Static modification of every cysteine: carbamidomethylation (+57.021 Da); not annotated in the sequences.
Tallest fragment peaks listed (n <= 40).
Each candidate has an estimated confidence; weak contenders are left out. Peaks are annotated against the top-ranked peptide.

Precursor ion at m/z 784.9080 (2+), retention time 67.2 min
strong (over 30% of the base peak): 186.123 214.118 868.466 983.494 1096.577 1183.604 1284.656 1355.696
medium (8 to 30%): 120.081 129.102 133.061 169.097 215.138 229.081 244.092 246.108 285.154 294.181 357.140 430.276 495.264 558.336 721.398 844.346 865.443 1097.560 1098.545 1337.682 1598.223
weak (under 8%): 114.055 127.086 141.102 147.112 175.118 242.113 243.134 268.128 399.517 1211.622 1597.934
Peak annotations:
175.118  y1
430.276  y4
558.336  y5
721.398  y6
868.466  y7
983.494  y8
1096.577  y9
1183.604  y10
1284.656  y11
1355.696  y12
214.118  b2
285.154  b3
1337.682  y12-H2O
268.128  b3-NH3
186.123  a2
120.081  immonium F
Ranked matches: {"NVATSLDFYQALAR": 0.99}
Modifications: none
Monoisotopic mass: 1567.7995 Da
Precursor mass error: +1.3 ppm
Backbone bonds with an ion: 10 of 13
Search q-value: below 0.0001
From protein: Alpha-1,4 glucan phosphorylase (A0A3Q0KNL7)
Location: 42-55
Measured neutral mass: 1567.801 Da
Order not shown by the fragments: N1-V2, A11-A13

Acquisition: Material from Schistosoma mansoni was analysed. Experimental condition: material: esophageal fragment of adult worm; time: adult, 45 days after mouse infection. Digestion of the proteins employed trypsin. Source instrument: Q Exactive HF.